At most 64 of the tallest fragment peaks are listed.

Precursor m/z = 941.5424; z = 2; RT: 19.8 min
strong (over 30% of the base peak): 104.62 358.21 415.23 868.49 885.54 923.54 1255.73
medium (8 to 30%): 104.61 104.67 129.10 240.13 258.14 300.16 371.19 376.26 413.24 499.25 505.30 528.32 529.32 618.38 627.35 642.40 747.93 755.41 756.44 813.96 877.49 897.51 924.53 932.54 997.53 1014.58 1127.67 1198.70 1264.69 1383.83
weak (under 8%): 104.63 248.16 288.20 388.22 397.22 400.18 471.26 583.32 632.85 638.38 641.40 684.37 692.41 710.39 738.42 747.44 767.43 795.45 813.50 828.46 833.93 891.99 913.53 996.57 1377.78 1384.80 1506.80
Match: VGVDQKGAIEPAVLEKTK
How sure: 99%
Not ruled out: none
Modifications: none; Calculated monoisotopic mass: 1881.0571 Da; Mass error: +7.0 ppm; Matched intensity: 53%; Bond coverage: 13 of 17; Taxon: Akkermansia muciniphila; Order not shown by the fragments: V1-V3, P11-A12, T17-K18
Peak annotations:
- 129.10: a2
- 240.13: internal-EK-18
- 248.16: y2
- 258.14: internal-EK
- 371.19: b4
- 376.26: y3
- 400.18: internal-GVDQ
- 413.24: internal-AVLE
- 471.26: a5
- 499.25: b5
- 505.30: y4
- 583.32: b12^2
- 618.38: y5
- 627.35: b6
- 632.85: b13^2
- 684.37: b7
- 692.41: y13^2
- 747.44: y14-18^2
- 747.93: y14-17^2
- 755.41: b8
- 756.44: y14^2
- 813.96: y15^2
- 868.49: b9
- 885.54: y8
- 932.54: parent-18^2
- 996.57: y9-18
- 997.53: b10
- 1014.58: y9
- 1127.67: y10
- 1198.70: y11
- 1255.73: y12
- 1264.69: b13
- 1377.78: b14
- 1383.83: y13
- 1506.80: b15

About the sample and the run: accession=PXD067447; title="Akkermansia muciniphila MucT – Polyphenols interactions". The biological material was derived from Akkermansia muciniphila ATCC BAA-835. Recorded for this sample: strain: MucT (ATCC BAA-835); material: cells; medium: basal medium; treatment: vehicle control; time: 21 h. Proteins were cut into peptides with trypsin. MS instrument: Orbitrap Exploris 480 | fragmentation: HCD.